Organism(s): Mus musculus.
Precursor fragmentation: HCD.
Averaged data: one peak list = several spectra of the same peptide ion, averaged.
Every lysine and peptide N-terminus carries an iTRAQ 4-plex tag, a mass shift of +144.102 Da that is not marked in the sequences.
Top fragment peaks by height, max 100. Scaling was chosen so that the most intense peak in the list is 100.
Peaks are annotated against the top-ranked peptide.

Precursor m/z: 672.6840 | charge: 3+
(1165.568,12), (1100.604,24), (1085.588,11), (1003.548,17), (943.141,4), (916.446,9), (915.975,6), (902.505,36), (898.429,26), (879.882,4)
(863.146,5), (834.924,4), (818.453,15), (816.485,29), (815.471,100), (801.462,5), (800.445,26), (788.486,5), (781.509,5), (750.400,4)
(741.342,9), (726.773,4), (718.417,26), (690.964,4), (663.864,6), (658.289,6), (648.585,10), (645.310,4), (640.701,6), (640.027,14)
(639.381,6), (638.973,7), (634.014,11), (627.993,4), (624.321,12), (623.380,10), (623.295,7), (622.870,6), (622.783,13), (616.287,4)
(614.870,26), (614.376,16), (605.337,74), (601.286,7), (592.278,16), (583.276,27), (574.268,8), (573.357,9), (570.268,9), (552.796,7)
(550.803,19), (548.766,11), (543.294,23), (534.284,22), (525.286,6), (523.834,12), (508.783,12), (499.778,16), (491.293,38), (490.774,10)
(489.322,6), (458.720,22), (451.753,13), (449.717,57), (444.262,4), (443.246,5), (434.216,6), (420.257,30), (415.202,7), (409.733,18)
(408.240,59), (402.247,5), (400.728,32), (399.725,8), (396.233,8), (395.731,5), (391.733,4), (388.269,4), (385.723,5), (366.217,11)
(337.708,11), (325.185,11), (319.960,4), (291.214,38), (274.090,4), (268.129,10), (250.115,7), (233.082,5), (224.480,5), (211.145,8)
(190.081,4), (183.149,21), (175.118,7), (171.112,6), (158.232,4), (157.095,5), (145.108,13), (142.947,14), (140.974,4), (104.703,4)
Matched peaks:
y1+ +K: 291.214
y2+ +E: 420.257
y3+ +A: 491.293
y4+ +N: 605.337
y5+ +I: 718.417
y6+ +P: 815.471
y6++: 408.240
y7+ +S: 902.505
y7++: 451.753
y8+ +T: 1003.548
y9+ +P: 1100.604
y9++: 550.803
b5++: 415.202
b6+ +S: 916.446
b6++: 458.720
b9++ +PTS: 601.286
y2-H2O+: 402.247
y6-NH3++: 399.725
y7-NH3++: 443.246
b3-H3PO4+: 573.357
b4-H3PO4++: 337.708
b5-H3PO4++: 366.217
b6-H3PO4+: 818.453
b6-H2O+: 898.429
b6-H3PO4++: 409.733
b6-H2O++: 449.717
b8-H3PO4++: 508.783
b8-H2O++: 548.766
b9-H2O++: 592.278
parent-H3PO4+++: 640.027
internal PI-CO: 183.149
internal PI: 211.145
internal PIN: 325.185
tag ion: 145.108
y6+ isotope: 816.485
Leading candidate: KSS[+79.9663]TGSPTSPINAEK
Probability: 0.55
Other candidates: KSST[+79.9663]GSPTSPINAEK (confidence 0.25); KS[+79.9663]STGSPTSPINAEK (confidence 0.15)
The doubt is over which residue is modified.
Species: Mus musculus